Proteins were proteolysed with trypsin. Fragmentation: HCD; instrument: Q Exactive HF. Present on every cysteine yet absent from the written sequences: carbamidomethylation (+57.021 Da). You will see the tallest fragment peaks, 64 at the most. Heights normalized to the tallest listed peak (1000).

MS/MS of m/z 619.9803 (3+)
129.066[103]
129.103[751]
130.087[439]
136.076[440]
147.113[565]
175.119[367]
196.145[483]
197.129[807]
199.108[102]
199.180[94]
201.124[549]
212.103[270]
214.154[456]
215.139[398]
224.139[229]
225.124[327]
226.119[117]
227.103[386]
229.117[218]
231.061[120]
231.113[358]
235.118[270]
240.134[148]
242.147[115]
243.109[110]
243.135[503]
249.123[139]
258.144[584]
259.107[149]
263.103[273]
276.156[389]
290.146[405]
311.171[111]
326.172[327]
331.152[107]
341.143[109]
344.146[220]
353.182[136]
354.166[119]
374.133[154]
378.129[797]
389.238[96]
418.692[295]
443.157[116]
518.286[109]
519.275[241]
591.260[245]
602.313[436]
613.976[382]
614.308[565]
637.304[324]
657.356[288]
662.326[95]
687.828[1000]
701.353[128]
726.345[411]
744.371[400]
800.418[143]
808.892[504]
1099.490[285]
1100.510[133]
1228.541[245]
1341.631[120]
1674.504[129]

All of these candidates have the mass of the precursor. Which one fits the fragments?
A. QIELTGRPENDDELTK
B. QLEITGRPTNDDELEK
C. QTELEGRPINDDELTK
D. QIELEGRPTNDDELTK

Candidate B. Matched b and y ions per candidate: 6 for A, 9 for B, 1 for C and 5 for D.

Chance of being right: 0.99
Peak assignments: 129.103 y1-H2O, 130.087 y1-NH3, 147.113 y1, 214.154 a2, 224.139 b2-H2O, 225.124 b2-NH3, 242.147 b2, 258.144 y2-H2O, 276.156 y2, 353.182 b3-H2O, 354.166 b3-NH3, 389.238 y3, 518.286 y4, 613.976 precursor-H2O^3+, 614.308 precursor-NH3^3+, 637.304 y11^2+, 687.828 y12^2+, 726.345 b13-H2O^2+, 744.371 y13^2+, 808.892 y14^2+